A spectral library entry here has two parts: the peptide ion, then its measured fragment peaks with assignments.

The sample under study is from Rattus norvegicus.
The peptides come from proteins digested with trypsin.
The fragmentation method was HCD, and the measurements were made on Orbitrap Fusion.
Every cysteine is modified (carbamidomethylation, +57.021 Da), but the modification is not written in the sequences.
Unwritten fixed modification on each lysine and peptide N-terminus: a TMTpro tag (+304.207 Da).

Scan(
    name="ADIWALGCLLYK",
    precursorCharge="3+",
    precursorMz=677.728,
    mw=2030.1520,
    peak_list=[(120.0813,42),(122.2796,8),(136.0760,37,"immonium Y"),(140.3731,8),(142.0947,9),(143.2210,9),(149.7782,10),(156.0772,39),(159.0921,73,"immonium W"),(161.6700,8),(169.6929,9),(175.1195,18),(183.1497,69),(187.0872,17),(187.9955,7),(195.1584,7),(211.1446,20),(212.1031,9),(218.0605,14,"int. GC"),(225.7842,66),(225.7909,29),(230.1708,14),(232.1779,9),(241.2857,10),(254.1507,9),(254.6713,8),(267.0769,11),(303.1459,17),(303.3455,14),(305.2148,16,"intact tag"),(306.8584,8),(327.3763,9),(342.4568,8),(352.6515,8),(370.0701,8),(376.2520,10,"b(1)"),(388.9567,8),(395.7256,17),(396.6001,8),(398.3948,9),(418.2997,15),(423.9080,9),(428.2395,9),(431.2441,11),(451.3214,96,"y(1)"),(485.6379,9),(491.2798,48,"b(2)"),(513.2834,43),(531.3845,12),(563.9322,9),(604.3640,100,"b(3)"),(614.3853,77,"y(2)"),(705.4103,11),(727.4690,14,"y(3)"),(732.4208,12),(790.4440,13,"b(4)"),(861.4782,48,"b(5)"),(989.4843,11),(1437.5846,10),(1591.7997,9),(1698.4719,9)]
)
Chance of being right: 99%

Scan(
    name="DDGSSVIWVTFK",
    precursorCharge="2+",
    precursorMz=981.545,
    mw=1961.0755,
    peak_list=[(120.0810,6,"immonium F"),(159.0918,24,"immonium W"),(173.1497,6),(173.4985,30),(173.5030,5),(174.1530,7),(179.1700,7),(230.1704,57),(232.1770,8),(233.1804,27),(258.1602,5),(300.1709,6,"int. IW"),(305.2146,36,"intact tag"),(322.2413,8),(323.1713,6),(348.2569,6),(388.2882,16),(420.2414,37,"b(1)"),(424.7111,6),(432.2325,7),(451.3200,100,"y(1)"),(463.2831,5),(468.2777,6),(488.2648,7),(505.7506,7),(535.2686,68,"b(2)"),(553.7894,6),(592.2899,11,"b(3)"),(598.3885,48,"y(2)"),(651.3267,10,"a(4)"),(661.3107,7,"b(4)-H2O"),(674.8306,7),(679.3217,24,"b(4)"),(699.4360,76,"y(3)"),(737.3447,6),(738.3593,15,"a(5)"),(748.3429,35,"b(5)-H2O"),(766.3539,66,"b(5)"),(794.5096,15),(798.5048,31,"y(4)"),(819.4169,10),(837.4268,39,"a(6)"),(838.4642,5),(839.4656,7),(847.4121,38,"b(6)-H2O"),(865.4222,89,"b(6)"),(950.5105,8,"a(7)"),(960.4944,5,"b(7)-H2O"),(961.5012,7),(978.5065,94,"b(7)"),(984.5833,18,"y(5)"),(985.5864,26),(1097.6678,5,"y(6)"),(1098.6726,14),(1121.5959,6),(1136.5889,8,"a(8)"),(1137.5928,11,"a(8)+i"),(1164.5867,18,"b(8)"),(1165.5878,30),(1264.6571,12),(1347.6979,9),(1802.9539,5),(1805.9683,5),(1807.9619,5)]
)
Chance of being right: 99%